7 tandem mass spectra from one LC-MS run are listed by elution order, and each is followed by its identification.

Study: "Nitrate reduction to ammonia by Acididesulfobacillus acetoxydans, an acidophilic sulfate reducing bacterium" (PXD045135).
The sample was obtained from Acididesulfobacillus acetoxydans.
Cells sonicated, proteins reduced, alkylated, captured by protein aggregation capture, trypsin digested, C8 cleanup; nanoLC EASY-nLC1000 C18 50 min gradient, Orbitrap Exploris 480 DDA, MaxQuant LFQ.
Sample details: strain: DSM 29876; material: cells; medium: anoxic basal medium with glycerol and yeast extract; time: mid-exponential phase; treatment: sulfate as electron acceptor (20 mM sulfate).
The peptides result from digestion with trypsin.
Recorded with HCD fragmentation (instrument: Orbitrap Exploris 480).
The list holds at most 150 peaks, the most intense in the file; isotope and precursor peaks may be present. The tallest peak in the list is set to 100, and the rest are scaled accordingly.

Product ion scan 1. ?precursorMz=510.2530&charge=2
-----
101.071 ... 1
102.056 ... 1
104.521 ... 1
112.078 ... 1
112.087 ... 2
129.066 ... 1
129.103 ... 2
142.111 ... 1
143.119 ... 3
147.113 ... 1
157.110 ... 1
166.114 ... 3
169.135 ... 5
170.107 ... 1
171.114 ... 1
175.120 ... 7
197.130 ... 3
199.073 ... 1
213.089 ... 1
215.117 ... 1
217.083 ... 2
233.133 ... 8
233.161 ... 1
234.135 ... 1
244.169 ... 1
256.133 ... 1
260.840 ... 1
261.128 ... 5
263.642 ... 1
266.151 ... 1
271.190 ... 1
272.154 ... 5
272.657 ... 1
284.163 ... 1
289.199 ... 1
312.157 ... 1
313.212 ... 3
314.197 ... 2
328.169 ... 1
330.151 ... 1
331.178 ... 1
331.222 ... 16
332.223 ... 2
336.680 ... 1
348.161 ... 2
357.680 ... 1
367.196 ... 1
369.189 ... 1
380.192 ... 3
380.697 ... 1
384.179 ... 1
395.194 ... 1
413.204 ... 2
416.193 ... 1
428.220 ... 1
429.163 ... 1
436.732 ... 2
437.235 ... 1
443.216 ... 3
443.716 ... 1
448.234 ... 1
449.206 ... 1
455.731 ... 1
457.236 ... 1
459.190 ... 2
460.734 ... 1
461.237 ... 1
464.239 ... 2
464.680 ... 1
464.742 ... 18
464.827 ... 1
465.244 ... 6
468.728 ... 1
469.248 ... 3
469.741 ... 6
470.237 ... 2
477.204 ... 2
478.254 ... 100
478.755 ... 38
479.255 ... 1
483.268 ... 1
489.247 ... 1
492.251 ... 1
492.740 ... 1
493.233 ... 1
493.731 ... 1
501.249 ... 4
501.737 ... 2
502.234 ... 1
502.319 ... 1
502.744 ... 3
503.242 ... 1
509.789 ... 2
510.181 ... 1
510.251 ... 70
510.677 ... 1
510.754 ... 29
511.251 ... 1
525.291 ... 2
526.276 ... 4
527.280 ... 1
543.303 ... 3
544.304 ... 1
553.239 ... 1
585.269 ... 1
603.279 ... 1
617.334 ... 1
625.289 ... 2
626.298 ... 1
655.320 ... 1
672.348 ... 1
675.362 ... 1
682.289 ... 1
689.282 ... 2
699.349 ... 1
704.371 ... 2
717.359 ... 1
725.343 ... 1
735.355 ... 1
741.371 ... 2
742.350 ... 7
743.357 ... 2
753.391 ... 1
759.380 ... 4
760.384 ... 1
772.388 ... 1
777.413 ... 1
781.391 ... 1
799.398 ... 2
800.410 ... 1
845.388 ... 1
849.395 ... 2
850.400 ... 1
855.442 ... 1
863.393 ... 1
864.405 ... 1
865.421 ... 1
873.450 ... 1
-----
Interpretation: M(ox)LSEPDRR (99%)
Chemical formula: C40H70N14O15S
Intensity explained: 77%
Protein's organism: Acididesulfobacillus acetoxydans
Fragment ions: 175.12 (y1 +R), 331.22 (y2 +R), 543.30 (y4 +PD), 272.15 (y4^2+), 672.35 (y5 +E), 336.68 (y5^2+), 759.38 (y6 +S), 380.19 (y6^2+), 436.73 (y7^2+ +L), 261.13 (b2 +M(ox)L), 348.16 (b3 +S), 477.20 (b4 +E), 689.28 (b6 +PD), 845.39 (b7 +R), 157.11 (y1-H2O), 313.21 (y2-H2O), 314.20 (y2-NH3), 525.29 (y4-H2O), 526.28 (y4-NH3), 263.64 (y4-NH3^2+), 655.32 (y5-NH3), 741.37 (y6-H2O), 742.35 (y6-NH3), 855.44 (y7-NH3), 428.22 (y7-NH3^2+), 197.13 (b2-CH4SO), 284.16 (b3-CH4SO), 330.15 (b3-H2O), 413.20 (b4-CH4SO), 459.19 (b4-H2O), 625.29 (b6-CH4SO), 781.39 (b7-CH4SO), 233.13 (a2), 449.21 (a4), 478.25 (prec-CH4SO^2+), 501.25 (prec-H2O^2+), 501.74 (prec-NH3^2+), 510.25 (prec^2+), 369.19 (internal-PDR), 429.16 (internal-SEPD), 102.06 (Imm-E), 112.09 (Imm-R-NH3), 234.14 (a2 isotope), 272.66 (y4^2+ isotope), 332.22 (y2 isotope), 380.70 (y6^2+ isotope), 437.24 (y7^2+ isotope), 478.76 (prec-CH4SO^2+ isotope), 479.26 (prec-CH4SO^2+ 2nd isotope), 502.23 (prec-NH3^2+ isotope), 510.75 (prec^2+ isotope), 511.25 (prec^2+ 2nd isotope), 527.28 (y4-NH3 isotope), 544.30 (y4 isotope), 626.30 (b6-CH4SO isotope), 743.36 (y6-NH3 isotope), 760.38 (y6 isotope)

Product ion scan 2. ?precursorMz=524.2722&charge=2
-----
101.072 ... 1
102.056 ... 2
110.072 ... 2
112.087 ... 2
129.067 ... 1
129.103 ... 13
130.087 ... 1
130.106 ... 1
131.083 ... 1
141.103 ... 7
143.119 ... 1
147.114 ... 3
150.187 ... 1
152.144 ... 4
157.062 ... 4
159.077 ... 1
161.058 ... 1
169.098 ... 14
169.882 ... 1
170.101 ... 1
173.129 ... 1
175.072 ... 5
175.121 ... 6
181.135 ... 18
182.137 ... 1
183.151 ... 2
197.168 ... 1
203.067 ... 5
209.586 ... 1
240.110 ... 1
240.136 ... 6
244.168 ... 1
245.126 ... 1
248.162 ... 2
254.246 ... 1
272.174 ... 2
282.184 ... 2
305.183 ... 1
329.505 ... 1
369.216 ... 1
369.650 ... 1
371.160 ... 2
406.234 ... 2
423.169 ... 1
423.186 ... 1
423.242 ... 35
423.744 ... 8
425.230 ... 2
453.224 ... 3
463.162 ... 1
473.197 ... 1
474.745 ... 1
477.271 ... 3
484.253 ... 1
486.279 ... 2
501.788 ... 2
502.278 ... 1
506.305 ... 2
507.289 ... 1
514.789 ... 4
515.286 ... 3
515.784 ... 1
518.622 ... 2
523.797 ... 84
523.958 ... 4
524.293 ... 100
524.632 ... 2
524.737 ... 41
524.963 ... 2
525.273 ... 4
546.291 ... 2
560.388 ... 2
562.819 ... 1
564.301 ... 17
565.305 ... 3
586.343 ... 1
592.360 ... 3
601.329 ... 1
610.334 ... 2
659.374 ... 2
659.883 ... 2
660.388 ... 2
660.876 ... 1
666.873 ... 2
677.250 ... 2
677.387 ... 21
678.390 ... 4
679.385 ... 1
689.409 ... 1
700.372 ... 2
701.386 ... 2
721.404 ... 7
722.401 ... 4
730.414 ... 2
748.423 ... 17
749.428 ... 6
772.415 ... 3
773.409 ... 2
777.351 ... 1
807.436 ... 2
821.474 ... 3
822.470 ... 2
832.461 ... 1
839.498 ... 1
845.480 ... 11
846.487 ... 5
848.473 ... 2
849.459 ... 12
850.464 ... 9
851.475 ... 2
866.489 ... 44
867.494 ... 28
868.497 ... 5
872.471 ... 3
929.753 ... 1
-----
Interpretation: SDPAISATGTK (99%)
Chemical formula: C43H74N12O18
Intensity explained: 25%
Protein's organism: Acididesulfobacillus acetoxydans
Fragment ions: 147.11 (y1 +K), 248.16 (y2 +T), 305.18 (y3 +G), 406.23 (y4 +T), 477.27 (y5 +A), 564.30 (y6 +S), 677.39 (y7 +I), 748.42 (y8 +A), 845.48 (y9 +P), 423.24 (y9^2+), 203.07 (b2 +SD), 371.16 (b4 +PA), 129.10 (y1-H2O), 130.09 (y1-NH3), 546.29 (y6-H2O), 659.37 (y7-H2O), 730.41 (y8-H2O), 175.07 (a2), 282.18 (internal-PAI), 369.22 (internal-PAIS), 130.11 (y1-H2O isotope), 423.74 (y9^2+ isotope), 565.31 (y6 isotope), 678.39 (y7 isotope), 749.43 (y8 isotope), 846.49 (y9 isotope)

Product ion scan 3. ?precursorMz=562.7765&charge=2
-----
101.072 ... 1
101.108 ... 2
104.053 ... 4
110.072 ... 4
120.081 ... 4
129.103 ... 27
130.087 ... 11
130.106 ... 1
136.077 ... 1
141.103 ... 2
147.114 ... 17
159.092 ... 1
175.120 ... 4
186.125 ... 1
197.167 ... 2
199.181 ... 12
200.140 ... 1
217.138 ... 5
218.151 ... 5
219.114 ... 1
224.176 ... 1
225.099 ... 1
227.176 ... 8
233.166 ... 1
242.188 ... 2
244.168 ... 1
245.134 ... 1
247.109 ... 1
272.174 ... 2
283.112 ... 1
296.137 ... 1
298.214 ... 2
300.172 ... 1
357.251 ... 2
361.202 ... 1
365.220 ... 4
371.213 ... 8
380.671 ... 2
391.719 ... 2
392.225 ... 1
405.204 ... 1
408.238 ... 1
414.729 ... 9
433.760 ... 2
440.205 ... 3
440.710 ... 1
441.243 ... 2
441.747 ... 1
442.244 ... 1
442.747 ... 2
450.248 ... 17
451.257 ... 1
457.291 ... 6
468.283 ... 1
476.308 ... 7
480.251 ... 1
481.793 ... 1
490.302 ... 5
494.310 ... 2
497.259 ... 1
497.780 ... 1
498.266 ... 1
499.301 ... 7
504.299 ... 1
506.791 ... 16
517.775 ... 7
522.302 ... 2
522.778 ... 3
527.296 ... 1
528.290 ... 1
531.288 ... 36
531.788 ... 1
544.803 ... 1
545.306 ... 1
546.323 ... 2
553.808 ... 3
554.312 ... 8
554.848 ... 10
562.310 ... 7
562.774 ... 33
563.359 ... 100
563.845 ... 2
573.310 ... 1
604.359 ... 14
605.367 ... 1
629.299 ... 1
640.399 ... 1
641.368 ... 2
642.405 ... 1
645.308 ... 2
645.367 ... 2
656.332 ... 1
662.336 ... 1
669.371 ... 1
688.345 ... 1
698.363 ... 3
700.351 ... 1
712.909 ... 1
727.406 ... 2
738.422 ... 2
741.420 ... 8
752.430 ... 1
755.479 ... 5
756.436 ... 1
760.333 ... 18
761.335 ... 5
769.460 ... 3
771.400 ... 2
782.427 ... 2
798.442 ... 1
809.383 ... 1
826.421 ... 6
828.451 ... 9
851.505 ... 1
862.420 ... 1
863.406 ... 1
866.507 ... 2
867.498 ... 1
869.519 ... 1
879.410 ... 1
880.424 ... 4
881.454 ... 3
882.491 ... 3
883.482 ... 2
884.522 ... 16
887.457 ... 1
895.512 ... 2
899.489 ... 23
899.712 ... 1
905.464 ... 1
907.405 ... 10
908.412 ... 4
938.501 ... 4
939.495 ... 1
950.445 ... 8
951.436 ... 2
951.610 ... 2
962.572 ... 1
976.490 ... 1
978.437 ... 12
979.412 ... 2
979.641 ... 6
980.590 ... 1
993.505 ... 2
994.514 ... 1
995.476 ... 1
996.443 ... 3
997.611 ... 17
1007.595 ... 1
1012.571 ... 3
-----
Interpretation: MLERDDFAK (99%)
Chemical formula: C48H77N13O16S
Intensity explained: 27%
Protein's organism: Acididesulfobacillus acetoxydans
Fragment ions: 147.11 (y1 +K), 218.15 (y2 +A), 365.22 (y3 +F), 480.25 (y4 +D), 880.42 (y7 +ERD), 993.51 (y8 +L), 497.26 (y8^2+), 245.13 (b2 +ML), 645.31 (b5 +ERD), 760.33 (b6 +D), 380.67 (b6^2+), 907.41 (b7 +F), 978.44 (b8 +A), 129.10 (y1-H2O), 130.09 (y1-NH3), 200.14 (y2-H2O), 862.42 (y7-H2O), 863.41 (y7-NH3), 976.49 (y8-NH3), 217.14 (a2), 879.41 (a7), 950.45 (a8), 562.77 (prec^2+), 101.11 (Imm-K), 104.05 (Imm-M), 120.08 (Imm-F), 130.11 (y1-H2O isotope), 761.34 (b6 isotope), 908.41 (b7 isotope), 994.51 (y8 isotope)
Probably mixed in: KLELREPIK, 2+, precursor 563.36. Ions: 242.19 (b2), 357.25 (y3), 755.48 (y6), 769.46 (b6), 884.52 (y7), 997.61 (y8)

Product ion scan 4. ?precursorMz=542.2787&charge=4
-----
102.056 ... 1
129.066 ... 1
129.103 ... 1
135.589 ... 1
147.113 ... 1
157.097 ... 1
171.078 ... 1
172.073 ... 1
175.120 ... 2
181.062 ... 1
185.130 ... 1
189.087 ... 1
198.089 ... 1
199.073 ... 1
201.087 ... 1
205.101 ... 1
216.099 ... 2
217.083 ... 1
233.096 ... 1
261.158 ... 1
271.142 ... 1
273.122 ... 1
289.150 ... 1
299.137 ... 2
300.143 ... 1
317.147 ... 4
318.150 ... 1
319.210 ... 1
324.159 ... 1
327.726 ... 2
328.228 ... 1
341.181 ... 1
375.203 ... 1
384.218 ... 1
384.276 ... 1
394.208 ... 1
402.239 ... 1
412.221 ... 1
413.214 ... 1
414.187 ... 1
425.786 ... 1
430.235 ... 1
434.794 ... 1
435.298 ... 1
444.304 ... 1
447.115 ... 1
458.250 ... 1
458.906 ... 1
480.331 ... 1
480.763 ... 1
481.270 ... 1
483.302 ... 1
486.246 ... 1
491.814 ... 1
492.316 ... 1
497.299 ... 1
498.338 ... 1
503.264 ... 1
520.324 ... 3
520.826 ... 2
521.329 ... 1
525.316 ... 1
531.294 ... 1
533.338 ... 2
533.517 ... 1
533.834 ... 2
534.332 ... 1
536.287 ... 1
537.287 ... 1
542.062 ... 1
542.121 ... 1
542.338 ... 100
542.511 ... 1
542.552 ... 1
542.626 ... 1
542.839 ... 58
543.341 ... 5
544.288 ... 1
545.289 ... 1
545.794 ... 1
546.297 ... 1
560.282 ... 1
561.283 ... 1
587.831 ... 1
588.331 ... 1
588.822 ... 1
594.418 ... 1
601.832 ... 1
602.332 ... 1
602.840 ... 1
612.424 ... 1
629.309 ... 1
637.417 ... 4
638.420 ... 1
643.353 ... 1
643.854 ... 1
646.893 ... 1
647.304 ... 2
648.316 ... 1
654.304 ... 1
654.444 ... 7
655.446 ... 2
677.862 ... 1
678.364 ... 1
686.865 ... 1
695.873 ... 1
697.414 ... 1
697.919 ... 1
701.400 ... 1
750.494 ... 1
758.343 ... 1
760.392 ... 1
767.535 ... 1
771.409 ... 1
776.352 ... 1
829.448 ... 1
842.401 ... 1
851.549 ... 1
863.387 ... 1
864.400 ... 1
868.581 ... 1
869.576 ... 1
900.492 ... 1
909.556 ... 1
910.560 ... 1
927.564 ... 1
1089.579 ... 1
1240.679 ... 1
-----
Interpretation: FRLEKGSAAELTSESGQNGGK (99%)
Chemical formula: C90H148N28O34
Intensity explained: 6%
Protein's organism: Acididesulfobacillus acetoxydans
Fragment ions: 147.11 (y1 +K), 261.16 (y3 +GG), 375.20 (y4 +N), 503.26 (y5 +Q), 560.28 (y6 +G), 647.30 (y7 +S), 324.16 (y7^2+), 776.35 (y8 +E), 863.39 (y9 +S), 480.76 (b9^2+), 1089.58 (b10 +E), 545.29 (b10^2+), 601.83 (b11^2+ +L), 695.87 (b13^2+ +TS), 760.39 (b14^2+ +E), 129.10 (y1-H2O), 629.31 (y7-H2O), 758.34 (y8-H2O), 536.29 (b10-H2O^2+), 643.35 (b12-H2O^2+), 686.87 (b13-H2O^2+), 102.06 (Imm-E), 545.79 (b10^2+ isotope), 546.30 (b10^2+ 2nd isotope), 561.28 (y6 isotope), 602.33 (b11^2+ isotope), 602.84 (b11^2+ 2nd isotope), 643.85 (b12-H2O^2+ isotope)
Probably mixed in: TNTIPLIRR, 2+, precursor 542.34. Ions: 175.12 (y1), 216.10 (b2), 317.15 (b3), 444.30 (y3), 654.44 (y5), 909.56 (b8)

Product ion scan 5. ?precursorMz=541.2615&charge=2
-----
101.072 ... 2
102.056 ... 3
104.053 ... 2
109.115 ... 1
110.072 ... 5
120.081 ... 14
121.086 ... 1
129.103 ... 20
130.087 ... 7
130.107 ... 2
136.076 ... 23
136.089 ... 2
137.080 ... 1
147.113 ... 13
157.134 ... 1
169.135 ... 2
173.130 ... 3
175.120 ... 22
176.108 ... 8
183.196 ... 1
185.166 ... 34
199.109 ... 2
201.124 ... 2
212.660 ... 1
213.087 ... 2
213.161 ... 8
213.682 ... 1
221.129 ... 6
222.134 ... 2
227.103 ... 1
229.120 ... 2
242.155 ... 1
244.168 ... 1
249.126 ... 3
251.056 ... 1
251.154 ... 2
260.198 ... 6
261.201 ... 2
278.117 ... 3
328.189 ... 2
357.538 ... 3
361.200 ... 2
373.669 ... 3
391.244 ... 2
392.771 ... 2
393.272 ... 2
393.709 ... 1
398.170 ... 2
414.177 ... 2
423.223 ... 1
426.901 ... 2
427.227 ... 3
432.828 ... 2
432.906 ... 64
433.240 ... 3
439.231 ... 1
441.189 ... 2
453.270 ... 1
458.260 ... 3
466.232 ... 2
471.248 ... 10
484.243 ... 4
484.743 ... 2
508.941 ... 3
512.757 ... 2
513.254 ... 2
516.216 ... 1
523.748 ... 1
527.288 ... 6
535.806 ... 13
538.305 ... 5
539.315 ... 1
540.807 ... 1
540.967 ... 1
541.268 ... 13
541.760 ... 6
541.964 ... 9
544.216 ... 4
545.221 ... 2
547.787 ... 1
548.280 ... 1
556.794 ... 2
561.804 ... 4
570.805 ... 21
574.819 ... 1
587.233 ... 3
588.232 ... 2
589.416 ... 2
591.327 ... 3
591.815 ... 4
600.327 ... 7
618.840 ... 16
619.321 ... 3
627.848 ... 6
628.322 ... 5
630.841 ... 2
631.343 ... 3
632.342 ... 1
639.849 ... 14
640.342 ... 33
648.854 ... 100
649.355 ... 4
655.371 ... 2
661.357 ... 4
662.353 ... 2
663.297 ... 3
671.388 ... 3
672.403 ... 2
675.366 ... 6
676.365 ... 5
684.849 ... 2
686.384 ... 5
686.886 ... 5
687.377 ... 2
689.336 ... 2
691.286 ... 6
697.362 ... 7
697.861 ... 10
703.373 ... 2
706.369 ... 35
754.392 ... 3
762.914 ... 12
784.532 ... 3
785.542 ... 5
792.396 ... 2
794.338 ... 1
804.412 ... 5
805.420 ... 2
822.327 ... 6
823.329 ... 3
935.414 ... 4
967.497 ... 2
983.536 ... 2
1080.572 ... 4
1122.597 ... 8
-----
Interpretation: GGYEHFMLK (99%)
Chemical formula: C50H72N12O13S
Intensity explained: 20%
Protein's organism: Acididesulfobacillus acetoxydans
Fragment ions: 147.11 (y1 +K), 260.20 (y2 +L), 391.24 (y3 +M), 538.31 (y4 +F), 675.37 (y5 +H), 804.41 (y6 +E), 484.24 (y7^2+ +Y), 512.76 (y8^2+ +G), 278.12 (b3 +GGY), 544.22 (b5 +EH), 691.29 (b6 +F), 822.33 (b7 +M), 935.41 (b8 +L), 129.10 (y1-H2O), 130.09 (y1-NH3), 393.71 (y6-H2O^2+), 794.34 (a7), 102.06 (Imm-E), 104.05 (Imm-M), 110.07 (Imm-H), 120.08 (Imm-F), 136.08 (Imm-Y), 121.09 (Imm-F isotope), 130.11 (y1-H2O isotope), 137.08 (Imm-Y isotope), 261.20 (y2 isotope), 484.74 (y7^2+ isotope), 513.25 (y8^2+ isotope), 545.22 (b5 isotope), 676.37 (y5 isotope), 805.42 (y6 isotope), 823.33 (b7 isotope)

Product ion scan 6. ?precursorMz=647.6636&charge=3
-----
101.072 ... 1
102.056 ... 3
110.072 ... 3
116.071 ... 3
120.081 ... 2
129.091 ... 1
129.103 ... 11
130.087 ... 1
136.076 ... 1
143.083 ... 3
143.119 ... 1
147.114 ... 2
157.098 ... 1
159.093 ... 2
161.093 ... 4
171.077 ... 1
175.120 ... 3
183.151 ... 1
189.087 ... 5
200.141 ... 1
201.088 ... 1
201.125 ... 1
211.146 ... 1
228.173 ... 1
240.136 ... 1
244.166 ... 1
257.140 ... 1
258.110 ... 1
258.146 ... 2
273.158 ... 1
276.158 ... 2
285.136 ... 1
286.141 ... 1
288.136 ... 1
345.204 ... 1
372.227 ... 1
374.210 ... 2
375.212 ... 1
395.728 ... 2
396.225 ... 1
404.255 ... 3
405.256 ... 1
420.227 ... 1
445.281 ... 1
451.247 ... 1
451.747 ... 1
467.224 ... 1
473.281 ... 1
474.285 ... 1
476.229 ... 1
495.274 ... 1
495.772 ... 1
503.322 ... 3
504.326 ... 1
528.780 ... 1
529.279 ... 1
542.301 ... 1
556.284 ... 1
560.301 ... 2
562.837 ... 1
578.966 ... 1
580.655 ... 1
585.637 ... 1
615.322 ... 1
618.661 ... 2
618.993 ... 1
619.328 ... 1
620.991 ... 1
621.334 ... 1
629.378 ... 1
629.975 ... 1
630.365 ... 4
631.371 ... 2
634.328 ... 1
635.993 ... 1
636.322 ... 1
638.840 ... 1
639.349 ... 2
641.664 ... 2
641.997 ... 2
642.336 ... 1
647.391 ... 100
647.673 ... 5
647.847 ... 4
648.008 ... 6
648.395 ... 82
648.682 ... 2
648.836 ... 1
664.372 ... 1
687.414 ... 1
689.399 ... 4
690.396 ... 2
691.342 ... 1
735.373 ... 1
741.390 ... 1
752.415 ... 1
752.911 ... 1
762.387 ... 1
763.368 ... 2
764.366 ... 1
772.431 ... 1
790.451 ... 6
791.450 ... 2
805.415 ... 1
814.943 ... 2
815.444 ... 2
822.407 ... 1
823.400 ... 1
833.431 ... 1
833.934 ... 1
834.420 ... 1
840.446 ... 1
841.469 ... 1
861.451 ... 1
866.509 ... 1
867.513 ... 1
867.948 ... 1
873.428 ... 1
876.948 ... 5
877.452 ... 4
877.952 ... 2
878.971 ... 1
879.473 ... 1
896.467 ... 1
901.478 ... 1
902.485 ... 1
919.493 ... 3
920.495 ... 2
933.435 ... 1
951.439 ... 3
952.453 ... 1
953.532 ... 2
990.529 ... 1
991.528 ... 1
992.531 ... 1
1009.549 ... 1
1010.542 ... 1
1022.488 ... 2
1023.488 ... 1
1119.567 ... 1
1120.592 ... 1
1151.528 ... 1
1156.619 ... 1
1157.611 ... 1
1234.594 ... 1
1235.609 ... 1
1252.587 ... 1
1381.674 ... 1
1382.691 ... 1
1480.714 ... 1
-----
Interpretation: STSGKVFDEAETWVKEK (99%)
Chemical formula: C86H133N21O30
Intensity explained: 28%
Protein's organism: Acididesulfobacillus acetoxydans
Fragment ions: 147.11 (y1 +K), 276.16 (y2 +E), 404.26 (y3 +K), 503.32 (y4 +V), 689.40 (y5 +W), 345.20 (y5^2+), 790.45 (y6 +T), 395.73 (y6^2+), 919.49 (y7 +E), 990.53 (y8 +A), 495.77 (y8^2+), 1119.57 (y9 +E), 1234.59 (y10 +D), 1381.67 (y11 +F), 691.34 (y11^2+), 1480.71 (y12 +V), 833.43 (y14^2+ +GK), 876.95 (y15^2+ +S), 189.09 (b2 +ST), 560.30 (b6), 822.41 (b8 +FD), 951.44 (b9 +E), 476.23 (b9^2+), 1022.49 (b10 +A), 1151.53 (b11 +E), 1252.59 (b12 +T), 129.10 (y1-H2O), 130.09 (y1-NH3), 258.15 (y2-H2O), 772.43 (y6-H2O), 901.48 (y7-H2O), 451.25 (y7-H2O^2+), 867.95 (y15-H2O^2+), 171.08 (b2-H2O), 258.11 (b3-H2O), 542.30 (b6-H2O), 933.44 (b9-H2O), 467.22 (b9-H2O^2+), 161.09 (a2), 641.66 (prec-H2O^3+), 201.09 (internal-EA), 228.17 (internal-KV), 273.16 (internal-SGK), 288.14 (internal-TW), 372.23 (internal-SGKV), 102.06 (Imm-E), 120.08 (Imm-F), 159.09 (Imm-W), 405.26 (y3 isotope), 451.75 (y7-H2O^2+ isotope), 504.33 (y4 isotope), 642.00 (prec-H2O^3+ isotope), 642.34 (prec-H2O^3+ 2nd isotope), 690.40 (y5 isotope), 791.45 (y6 isotope), 833.93 (y14^2+ isotope), 877.45 (y15^2+ isotope), 877.95 (y15^2+ 2nd isotope), 920.50 (y7 isotope), 991.53 (y8 isotope), 992.53 (y8 2nd isotope), 1023.49 (b10 isotope)

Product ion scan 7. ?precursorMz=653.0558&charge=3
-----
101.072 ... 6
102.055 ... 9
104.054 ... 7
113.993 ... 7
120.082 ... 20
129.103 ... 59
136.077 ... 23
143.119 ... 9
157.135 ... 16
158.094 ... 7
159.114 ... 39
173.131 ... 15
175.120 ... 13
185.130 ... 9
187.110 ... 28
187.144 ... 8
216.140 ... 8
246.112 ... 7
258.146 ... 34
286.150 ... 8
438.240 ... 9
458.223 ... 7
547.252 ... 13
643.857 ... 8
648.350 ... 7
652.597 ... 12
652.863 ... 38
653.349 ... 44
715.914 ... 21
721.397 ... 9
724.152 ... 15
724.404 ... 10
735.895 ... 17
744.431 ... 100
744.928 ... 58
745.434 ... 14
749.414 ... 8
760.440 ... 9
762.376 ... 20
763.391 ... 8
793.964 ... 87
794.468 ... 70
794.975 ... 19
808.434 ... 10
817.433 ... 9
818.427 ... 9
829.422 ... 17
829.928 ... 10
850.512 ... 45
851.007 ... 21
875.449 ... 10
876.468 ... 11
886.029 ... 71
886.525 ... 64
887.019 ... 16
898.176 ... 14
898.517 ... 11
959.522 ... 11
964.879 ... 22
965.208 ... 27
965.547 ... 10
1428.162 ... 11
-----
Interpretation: SVALVGNAAQVFRDLLKR (90%)
Chemical formula: C87H149N27O24
Intensity explained: 57%
Protein's organism: Acididesulfobacillus acetoxydans
Fragment ions: 175.12 (y1 +R), 715.91 (y12^2+), 744.43 (y13^2+ +G), 793.96 (y14^2+ +V), 850.51 (y15^2+ +L), 886.03 (y16^2+ +A), 187.11 (b2 +SV), 258.15 (b3 +A), 158.09 (y1-NH3), 159.11 (a2), 157.14 (internal-AL-CO), 185.13 (internal-AL), 101.07 (Imm-Q), 120.08 (Imm-F), 744.93 (y13^2+ isotope), 745.43 (y13^2+ 2nd isotope), 794.47 (y14^2+ isotope), 794.98 (y14^2+ 2nd isotope), 851.01 (y15^2+ isotope), 886.53 (y16^2+ isotope), 887.02 (y16^2+ 2nd isotope)